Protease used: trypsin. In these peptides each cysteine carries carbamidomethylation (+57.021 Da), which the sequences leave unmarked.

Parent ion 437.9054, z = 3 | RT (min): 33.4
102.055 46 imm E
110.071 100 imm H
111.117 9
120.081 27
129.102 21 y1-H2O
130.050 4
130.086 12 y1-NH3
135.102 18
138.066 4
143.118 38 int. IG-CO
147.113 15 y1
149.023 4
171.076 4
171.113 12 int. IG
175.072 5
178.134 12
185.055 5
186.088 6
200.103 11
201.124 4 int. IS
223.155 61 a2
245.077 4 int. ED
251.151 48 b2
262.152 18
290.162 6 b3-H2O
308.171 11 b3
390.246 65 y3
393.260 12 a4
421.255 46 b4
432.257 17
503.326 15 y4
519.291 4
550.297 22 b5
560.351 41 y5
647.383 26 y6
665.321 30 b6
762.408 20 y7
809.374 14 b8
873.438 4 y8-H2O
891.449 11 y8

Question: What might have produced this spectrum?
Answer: HIGIEDSGISRK [secure]